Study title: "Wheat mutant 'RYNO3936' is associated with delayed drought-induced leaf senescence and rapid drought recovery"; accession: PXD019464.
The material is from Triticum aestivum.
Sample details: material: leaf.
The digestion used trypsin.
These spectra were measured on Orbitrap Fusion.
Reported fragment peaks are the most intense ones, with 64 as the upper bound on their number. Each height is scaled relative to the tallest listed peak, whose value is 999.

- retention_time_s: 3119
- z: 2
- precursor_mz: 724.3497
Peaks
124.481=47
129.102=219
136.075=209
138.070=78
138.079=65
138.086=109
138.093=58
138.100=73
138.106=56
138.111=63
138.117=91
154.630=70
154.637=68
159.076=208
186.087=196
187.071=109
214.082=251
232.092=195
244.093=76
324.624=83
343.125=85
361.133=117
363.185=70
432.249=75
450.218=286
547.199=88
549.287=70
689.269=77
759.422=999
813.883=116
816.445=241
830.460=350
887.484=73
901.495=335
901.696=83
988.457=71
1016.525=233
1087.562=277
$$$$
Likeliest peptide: [Carbamidomethyl]-SSEADAAPLVSSEK, 0.70; or none of these, 0.30
Interpreted peaks: 363.185 [y3]; 450.218 [y4]; 549.287 [y5]; 759.422 [y7]; 830.460 [y8]; 901.495 [y9]; 1016.525 [y10]; 1087.562 [y11]; 232.092 [b2]; 361.133 [b3]; 547.199 [b5]; 689.269 [b7]; 129.102 [y1-H2O]; 214.082 [b2-H2O]; 343.125 [b3-H2O]; 159.076 [AD-CO internal]; 187.071 [AD internal]